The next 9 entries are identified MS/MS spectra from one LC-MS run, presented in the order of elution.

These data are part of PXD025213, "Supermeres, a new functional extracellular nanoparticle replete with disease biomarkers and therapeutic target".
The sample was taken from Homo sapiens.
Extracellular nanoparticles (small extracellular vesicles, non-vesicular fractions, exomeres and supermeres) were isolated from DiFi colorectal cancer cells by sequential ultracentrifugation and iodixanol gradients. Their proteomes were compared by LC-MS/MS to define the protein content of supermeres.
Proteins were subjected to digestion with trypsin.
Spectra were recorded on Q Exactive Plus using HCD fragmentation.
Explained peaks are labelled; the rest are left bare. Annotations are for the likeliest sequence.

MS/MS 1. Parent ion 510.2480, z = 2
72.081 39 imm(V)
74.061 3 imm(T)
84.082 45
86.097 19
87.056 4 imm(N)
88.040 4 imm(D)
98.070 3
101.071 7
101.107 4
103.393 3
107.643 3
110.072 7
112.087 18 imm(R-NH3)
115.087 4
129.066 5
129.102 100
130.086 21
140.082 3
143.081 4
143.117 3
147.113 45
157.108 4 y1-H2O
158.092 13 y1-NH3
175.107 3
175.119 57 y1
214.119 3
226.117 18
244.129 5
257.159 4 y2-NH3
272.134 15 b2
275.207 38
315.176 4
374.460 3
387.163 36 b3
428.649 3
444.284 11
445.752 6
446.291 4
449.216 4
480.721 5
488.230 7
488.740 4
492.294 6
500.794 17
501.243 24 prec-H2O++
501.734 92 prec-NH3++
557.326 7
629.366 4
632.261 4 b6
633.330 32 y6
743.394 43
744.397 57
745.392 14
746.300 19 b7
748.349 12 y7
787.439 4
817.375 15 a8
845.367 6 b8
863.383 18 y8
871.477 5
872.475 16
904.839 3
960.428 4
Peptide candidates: {"RDDSTGNVR": "99%"}

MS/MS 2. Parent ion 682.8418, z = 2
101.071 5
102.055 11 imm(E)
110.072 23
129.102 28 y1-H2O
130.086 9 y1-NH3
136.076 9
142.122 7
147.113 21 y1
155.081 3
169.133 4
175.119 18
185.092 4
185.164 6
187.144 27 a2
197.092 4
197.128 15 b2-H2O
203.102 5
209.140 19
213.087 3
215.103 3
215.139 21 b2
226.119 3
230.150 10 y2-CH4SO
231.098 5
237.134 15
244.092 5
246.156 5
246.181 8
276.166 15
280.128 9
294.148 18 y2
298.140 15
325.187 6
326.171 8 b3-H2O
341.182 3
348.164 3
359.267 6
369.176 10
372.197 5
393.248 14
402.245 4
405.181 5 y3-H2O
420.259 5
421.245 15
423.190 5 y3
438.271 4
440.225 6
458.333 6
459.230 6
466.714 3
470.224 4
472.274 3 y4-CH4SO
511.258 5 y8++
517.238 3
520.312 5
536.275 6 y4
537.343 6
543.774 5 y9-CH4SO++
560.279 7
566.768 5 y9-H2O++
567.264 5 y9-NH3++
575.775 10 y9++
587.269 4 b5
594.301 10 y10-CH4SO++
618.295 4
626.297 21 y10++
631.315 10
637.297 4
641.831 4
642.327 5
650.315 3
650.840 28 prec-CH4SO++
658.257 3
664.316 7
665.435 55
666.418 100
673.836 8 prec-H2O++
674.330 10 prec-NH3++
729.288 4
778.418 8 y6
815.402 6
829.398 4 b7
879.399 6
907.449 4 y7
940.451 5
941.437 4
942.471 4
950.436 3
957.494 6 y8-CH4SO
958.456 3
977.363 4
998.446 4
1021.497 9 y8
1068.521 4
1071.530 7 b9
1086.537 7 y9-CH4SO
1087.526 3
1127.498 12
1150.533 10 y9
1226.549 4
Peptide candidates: {"LTENENKLEM[Oxidation]K": "99%"}

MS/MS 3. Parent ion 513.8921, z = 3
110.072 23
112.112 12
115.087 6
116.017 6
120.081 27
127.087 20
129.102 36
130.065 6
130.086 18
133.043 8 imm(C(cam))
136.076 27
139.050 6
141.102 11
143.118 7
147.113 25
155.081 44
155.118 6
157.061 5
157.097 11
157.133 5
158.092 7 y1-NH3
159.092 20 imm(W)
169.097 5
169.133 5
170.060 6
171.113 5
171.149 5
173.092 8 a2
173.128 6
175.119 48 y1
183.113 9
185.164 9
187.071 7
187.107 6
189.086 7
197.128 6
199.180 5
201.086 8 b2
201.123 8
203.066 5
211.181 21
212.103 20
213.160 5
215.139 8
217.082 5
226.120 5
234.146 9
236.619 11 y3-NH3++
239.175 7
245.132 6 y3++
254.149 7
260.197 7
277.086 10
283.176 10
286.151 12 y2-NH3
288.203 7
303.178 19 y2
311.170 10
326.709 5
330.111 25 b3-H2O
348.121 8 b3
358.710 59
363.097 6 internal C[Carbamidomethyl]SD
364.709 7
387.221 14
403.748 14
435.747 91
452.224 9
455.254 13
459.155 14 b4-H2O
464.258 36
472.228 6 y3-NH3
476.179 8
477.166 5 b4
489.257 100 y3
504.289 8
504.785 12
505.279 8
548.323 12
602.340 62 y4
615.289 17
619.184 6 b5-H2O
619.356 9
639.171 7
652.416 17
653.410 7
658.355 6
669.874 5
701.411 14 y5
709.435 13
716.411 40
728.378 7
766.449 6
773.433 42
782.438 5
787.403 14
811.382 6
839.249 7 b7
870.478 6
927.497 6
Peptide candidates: {"EAM[Oxidation]EC[Carbamidomethyl]SDVIWQR": "99%"}
Further peaks fit a co-eluting peptide: VGPGPALM[Oxidation]LR/2 at m/z 513.79, with b2 157.097, b3 254.149, y2 288.203, b4 311.170, y4 548.323, y5 619.356, y6 716.411, y7 773.433

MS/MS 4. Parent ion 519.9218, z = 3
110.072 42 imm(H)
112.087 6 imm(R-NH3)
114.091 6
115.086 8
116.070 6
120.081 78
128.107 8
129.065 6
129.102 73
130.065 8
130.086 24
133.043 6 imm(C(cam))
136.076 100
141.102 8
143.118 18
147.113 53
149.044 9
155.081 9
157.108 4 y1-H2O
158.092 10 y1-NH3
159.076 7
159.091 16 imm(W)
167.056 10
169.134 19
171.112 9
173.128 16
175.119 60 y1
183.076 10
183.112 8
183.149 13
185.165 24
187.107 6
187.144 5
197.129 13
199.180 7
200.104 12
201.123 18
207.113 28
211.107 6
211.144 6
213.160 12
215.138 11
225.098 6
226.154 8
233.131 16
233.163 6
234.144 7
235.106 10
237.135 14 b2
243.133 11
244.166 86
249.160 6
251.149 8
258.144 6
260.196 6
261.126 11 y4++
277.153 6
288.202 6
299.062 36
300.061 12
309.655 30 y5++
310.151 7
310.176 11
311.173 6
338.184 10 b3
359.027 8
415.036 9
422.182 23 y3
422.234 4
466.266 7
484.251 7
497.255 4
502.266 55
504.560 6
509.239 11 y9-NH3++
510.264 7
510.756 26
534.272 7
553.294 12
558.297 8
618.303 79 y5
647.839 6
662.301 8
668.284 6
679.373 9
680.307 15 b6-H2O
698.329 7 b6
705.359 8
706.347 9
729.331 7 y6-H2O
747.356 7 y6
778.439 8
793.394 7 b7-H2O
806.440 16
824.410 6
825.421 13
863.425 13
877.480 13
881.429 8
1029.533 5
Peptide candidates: {"VHTWSSLEPVC[Carbamidomethyl]SR": "99%"}

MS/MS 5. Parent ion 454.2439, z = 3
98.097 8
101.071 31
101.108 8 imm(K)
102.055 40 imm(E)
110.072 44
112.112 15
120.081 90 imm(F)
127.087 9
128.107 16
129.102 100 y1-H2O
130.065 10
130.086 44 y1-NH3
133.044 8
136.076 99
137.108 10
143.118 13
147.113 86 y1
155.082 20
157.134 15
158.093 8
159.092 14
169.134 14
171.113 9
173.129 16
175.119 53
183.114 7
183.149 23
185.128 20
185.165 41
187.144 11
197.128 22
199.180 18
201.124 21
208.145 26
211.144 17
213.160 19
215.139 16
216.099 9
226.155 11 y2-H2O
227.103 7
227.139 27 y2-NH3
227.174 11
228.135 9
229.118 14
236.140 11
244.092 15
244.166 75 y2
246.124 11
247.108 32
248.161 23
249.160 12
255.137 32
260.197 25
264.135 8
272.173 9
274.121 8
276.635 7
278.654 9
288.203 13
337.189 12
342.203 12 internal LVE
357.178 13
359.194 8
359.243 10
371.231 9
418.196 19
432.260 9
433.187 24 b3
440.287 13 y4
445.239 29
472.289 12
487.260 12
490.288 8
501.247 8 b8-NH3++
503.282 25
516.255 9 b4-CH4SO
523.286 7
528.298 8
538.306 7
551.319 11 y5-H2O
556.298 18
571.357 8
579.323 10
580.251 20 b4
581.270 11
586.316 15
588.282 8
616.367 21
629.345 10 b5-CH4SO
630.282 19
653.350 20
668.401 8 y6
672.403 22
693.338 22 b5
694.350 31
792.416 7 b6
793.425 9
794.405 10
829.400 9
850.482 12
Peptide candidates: {"RM[Oxidation]EFLVEPVPK": "90%"}

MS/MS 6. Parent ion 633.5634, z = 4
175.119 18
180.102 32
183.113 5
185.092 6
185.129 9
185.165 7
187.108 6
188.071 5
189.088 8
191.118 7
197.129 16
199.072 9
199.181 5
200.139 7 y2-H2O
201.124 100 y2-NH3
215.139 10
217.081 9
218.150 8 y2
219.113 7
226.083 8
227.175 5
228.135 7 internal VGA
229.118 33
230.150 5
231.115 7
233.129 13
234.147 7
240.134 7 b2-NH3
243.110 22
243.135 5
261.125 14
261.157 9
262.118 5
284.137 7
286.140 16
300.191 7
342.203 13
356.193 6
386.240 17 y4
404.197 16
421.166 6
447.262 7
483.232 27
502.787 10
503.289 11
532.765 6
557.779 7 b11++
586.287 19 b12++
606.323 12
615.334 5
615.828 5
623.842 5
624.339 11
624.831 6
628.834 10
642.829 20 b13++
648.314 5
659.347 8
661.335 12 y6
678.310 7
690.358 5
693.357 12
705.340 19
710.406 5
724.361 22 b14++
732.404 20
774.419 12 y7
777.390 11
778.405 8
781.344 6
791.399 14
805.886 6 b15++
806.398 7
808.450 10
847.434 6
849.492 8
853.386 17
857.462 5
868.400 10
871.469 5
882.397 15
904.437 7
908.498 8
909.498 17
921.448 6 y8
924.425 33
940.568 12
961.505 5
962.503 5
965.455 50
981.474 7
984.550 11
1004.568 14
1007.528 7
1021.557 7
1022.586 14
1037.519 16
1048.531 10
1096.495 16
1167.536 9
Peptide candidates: {"KQYVGAAHGMAGIYYM[Oxidation]LM[Oxidation]QPAAK": "90%"}
Further peaks fit a co-eluting peptide: DIIAC[Carbamidomethyl]GFDINK/2 at m/z 633.32, with b2 229.118, y2 261.157, b3 342.203, y6 693.357, y7 853.386, y8 924.425

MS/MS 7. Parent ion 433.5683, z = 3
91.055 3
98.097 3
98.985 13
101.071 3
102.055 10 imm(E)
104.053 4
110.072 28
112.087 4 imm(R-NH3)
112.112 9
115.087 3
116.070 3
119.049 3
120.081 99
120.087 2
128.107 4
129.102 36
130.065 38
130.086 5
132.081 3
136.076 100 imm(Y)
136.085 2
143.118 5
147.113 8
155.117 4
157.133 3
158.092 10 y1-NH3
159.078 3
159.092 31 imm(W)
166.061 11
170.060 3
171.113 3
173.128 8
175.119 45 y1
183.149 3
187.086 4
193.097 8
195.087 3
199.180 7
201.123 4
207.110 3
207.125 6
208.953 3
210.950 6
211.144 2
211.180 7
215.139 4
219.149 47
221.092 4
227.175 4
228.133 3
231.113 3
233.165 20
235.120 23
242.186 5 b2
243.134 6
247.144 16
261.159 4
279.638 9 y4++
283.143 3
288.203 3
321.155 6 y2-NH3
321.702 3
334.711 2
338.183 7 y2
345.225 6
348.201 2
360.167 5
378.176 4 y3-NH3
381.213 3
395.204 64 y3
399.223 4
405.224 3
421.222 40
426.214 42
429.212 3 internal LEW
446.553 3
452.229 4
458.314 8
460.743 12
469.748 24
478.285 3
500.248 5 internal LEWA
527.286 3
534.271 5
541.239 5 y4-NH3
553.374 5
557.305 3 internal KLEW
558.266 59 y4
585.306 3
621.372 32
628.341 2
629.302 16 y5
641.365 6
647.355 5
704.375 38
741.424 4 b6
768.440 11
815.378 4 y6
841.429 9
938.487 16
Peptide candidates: {"LKLEWAYGYR": "99%"}

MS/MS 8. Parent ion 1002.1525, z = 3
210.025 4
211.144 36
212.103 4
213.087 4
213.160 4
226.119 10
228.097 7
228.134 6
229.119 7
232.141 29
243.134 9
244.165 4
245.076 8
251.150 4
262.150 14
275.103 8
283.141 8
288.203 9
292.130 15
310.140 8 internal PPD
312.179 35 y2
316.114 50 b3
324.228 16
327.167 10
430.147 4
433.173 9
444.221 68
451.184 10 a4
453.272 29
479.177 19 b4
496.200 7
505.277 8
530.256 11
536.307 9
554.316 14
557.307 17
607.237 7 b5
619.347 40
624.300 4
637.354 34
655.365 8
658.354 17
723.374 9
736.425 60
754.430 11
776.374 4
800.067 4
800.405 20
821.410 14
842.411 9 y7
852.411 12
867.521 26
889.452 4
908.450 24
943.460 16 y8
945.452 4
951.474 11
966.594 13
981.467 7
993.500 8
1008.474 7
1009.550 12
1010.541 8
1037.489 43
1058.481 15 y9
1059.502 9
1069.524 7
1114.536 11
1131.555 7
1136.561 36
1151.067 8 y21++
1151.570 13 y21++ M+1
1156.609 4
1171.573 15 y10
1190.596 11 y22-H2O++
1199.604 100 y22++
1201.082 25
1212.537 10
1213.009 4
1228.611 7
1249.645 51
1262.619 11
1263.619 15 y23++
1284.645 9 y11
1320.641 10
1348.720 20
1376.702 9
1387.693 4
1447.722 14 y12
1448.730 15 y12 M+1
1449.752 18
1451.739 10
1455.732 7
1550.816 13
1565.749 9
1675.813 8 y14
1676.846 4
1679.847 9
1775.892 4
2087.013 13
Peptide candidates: {"ADEYQPPDGGSLVEVYLLDTSIQSDHR": "90%"}

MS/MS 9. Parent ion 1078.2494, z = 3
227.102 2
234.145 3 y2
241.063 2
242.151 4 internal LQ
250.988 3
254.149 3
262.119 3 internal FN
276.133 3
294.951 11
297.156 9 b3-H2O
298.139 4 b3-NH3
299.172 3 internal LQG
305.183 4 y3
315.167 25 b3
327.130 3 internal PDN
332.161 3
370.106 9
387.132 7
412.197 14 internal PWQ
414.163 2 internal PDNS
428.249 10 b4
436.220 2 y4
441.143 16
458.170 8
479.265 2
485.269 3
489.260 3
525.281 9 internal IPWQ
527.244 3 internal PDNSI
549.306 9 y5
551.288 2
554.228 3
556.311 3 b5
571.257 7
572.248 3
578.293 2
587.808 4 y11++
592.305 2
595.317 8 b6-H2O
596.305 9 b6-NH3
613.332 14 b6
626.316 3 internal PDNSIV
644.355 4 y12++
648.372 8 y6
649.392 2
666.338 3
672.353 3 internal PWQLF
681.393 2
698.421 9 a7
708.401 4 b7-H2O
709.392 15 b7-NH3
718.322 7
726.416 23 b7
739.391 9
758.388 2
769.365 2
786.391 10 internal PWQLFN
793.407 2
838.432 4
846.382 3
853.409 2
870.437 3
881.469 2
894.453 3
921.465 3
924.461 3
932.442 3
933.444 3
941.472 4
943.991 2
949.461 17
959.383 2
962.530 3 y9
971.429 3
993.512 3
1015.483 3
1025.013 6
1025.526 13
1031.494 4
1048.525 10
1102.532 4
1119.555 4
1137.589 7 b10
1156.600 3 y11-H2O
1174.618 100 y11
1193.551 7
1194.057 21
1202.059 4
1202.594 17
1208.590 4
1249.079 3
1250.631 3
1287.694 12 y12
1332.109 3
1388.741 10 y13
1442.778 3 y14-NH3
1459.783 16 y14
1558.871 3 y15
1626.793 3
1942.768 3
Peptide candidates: {"NSILQGIPWQLFNYVATIPDNSIVLMASK": "99%"}